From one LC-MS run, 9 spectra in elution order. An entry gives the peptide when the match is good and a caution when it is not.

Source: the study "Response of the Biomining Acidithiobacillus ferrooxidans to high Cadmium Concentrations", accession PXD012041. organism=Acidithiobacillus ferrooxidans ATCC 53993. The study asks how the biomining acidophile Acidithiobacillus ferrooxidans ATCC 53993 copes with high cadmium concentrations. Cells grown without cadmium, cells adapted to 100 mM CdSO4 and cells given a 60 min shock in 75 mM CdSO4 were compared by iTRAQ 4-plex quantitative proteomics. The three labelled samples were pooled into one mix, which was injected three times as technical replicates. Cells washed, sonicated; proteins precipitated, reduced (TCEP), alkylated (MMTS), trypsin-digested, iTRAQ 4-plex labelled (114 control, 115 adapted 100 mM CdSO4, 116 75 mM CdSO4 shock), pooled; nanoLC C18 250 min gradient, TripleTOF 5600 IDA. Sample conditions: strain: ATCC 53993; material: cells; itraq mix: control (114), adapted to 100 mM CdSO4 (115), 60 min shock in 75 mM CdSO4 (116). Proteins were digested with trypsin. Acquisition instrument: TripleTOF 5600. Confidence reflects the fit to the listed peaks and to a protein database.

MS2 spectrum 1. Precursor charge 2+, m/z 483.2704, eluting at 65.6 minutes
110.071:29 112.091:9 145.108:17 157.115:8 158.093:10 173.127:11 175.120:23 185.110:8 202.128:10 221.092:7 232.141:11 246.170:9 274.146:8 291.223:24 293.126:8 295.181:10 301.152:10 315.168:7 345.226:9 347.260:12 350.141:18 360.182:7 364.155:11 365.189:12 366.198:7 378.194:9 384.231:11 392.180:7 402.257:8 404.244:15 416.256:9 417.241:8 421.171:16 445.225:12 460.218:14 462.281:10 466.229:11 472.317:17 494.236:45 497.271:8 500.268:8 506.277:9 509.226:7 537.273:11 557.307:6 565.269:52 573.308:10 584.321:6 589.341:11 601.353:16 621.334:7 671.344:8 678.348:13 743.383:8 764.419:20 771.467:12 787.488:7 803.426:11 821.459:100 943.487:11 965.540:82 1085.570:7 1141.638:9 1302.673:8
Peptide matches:
- (+144.10)-GYEALLR (confidence 85%)
Matched intensity: 36%; Backbone bonds with an ion: 6 of 6; Stretches of unproven order: none
Peaks accounted for: 145.108 (cleaved tag); 158.093 (y1-NH3+); 175.120 (y1+); 202.128 (b1+); 365.189 (b2+); 466.229 (a3+); 472.317 (y4+); 494.236 (b3+); 537.273 (a4+); 565.269 (b4+); 601.353 (y5+); 678.348 (b5+); 764.419 (y6+); 965.540 (precursor+)

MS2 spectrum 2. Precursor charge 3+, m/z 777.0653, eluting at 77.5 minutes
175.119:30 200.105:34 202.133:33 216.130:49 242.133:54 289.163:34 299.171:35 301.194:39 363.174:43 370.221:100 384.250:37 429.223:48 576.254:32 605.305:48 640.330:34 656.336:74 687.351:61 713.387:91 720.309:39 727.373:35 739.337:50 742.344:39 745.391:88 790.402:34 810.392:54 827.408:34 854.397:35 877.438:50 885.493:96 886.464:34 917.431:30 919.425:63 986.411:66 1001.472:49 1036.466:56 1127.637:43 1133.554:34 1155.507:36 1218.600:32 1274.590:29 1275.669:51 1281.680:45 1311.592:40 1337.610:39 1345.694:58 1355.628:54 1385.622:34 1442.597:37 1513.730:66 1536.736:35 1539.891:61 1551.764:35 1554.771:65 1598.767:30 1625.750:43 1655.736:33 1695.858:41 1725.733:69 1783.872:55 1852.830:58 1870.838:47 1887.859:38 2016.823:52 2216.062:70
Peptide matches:
- (+144.10)-GVRAEVEQFDQHALGSGTGAR (confidence 40%)
Peaks accounted for: 175.119 (y1+); 202.133 (b1+); 301.194 (b2+); 370.221 (b6-NH3++); 605.305 (y7+); 885.493 (b7+); 1275.669 (b10+)

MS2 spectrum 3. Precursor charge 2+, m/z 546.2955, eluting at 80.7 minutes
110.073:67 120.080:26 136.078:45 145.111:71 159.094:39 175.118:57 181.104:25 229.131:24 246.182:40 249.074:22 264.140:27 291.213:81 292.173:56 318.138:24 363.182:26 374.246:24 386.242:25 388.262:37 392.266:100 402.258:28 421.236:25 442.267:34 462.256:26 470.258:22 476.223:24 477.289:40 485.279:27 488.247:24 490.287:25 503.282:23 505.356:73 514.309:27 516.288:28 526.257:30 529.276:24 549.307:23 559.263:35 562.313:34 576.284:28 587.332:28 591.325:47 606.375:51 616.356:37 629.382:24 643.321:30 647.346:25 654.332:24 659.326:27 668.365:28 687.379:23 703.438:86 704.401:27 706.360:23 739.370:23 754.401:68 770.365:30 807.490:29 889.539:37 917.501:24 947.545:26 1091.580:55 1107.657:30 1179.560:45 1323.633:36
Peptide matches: unknown

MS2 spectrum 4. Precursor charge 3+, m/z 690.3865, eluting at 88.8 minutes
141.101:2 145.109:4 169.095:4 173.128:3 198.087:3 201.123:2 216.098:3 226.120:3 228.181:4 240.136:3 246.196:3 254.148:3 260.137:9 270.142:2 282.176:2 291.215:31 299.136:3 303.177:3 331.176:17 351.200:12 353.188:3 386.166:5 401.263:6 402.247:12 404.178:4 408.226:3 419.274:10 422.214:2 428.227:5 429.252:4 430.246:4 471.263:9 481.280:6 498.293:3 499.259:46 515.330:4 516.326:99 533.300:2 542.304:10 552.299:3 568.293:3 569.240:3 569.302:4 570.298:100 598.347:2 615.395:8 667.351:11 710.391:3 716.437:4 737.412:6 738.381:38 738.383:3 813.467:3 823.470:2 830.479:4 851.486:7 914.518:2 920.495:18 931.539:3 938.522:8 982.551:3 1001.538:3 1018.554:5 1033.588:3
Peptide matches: none found

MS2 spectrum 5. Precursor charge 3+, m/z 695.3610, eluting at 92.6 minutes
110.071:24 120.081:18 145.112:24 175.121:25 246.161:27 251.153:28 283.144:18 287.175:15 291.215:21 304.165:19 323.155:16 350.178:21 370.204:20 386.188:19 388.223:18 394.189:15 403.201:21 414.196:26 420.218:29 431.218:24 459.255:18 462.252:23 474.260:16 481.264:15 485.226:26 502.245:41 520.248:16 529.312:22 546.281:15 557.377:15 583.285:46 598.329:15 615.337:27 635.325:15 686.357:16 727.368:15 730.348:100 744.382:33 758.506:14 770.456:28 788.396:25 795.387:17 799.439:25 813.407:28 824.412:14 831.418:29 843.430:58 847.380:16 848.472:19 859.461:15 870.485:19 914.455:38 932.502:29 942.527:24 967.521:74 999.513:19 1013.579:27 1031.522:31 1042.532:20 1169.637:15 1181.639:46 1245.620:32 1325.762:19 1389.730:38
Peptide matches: unidentified

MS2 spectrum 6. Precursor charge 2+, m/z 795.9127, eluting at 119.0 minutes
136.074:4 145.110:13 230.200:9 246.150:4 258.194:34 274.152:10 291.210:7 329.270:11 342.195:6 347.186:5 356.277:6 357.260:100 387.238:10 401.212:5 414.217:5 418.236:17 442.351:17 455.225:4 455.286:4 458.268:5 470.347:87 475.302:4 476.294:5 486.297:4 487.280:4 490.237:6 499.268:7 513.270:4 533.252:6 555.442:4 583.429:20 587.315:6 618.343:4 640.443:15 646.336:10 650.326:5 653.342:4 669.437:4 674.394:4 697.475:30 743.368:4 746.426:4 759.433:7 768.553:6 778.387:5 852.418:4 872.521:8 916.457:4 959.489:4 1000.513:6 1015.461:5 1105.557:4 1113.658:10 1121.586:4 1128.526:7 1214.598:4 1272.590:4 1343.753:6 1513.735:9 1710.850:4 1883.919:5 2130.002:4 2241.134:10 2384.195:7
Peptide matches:
- (+144.10)-EESWRAELSALR (confidence 20%)
- (+144.10)-ELVFYQNC(+45.99)LK(+144.10) (confidence 10%)
Another sequence also explains some of the peaks.
Peaks accounted for for the first candidate: 145.110 (cleaved tag); 274.152 (b1+); 458.268 (y8++); 759.433 (y7+); 1015.461 (b7-NH3+); 1128.526 (b8-NH3+); 1214.598 (b9-H2O+)

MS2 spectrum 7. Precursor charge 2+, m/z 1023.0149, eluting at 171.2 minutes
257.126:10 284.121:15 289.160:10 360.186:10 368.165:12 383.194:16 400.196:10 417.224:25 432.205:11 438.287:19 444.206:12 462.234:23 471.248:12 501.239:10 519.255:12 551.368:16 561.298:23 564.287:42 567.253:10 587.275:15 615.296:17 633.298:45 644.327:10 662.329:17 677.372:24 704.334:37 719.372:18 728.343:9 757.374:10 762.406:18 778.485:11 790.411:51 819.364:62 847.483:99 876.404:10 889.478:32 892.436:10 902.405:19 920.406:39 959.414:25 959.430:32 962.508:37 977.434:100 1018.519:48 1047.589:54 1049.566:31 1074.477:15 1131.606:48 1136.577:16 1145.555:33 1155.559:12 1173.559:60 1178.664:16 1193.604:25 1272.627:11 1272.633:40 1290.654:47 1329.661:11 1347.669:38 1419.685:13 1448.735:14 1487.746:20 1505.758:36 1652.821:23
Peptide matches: no confident match

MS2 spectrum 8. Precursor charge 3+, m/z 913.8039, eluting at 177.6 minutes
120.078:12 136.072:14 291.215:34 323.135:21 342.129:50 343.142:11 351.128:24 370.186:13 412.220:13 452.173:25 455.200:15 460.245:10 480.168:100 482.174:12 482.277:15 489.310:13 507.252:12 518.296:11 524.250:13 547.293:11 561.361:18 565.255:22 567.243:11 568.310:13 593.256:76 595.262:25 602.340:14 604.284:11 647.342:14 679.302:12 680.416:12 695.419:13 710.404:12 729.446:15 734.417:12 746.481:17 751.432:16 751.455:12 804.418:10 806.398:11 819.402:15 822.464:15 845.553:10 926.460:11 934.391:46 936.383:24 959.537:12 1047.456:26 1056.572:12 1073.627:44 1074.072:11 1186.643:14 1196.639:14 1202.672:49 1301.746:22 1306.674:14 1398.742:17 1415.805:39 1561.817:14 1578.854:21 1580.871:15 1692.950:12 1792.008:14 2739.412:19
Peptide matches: unknown

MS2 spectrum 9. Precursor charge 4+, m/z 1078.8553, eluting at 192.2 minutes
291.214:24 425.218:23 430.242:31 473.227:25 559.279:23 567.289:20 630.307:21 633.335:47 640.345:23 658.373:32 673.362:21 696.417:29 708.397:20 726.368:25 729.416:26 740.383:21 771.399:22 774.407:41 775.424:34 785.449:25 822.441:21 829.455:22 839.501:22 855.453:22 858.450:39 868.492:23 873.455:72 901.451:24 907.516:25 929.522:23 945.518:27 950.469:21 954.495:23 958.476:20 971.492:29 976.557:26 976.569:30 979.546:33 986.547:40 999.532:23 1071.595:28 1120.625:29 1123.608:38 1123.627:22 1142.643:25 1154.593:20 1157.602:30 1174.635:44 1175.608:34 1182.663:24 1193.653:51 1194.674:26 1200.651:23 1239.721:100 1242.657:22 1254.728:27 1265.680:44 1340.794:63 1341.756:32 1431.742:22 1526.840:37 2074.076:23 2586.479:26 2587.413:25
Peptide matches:
- (+144.10)-AAASVNAELGLLDATLAEK(+144.10)ISDAAAEIVAGRWDAQFPLR (confidence 55%)
Peaks accounted for: 640.345 (b6-H2O+); 658.373 (b6+); 708.397 (y12++); 729.416 (b7+); 829.455 (y14++); 858.450 (b8+); 954.495 (b9-NH3+); 1120.625 (b20++); 1123.627 (b11-H2O+); 1194.674 (b33+++); 1254.728 (b12+); 2587.413 (y22+)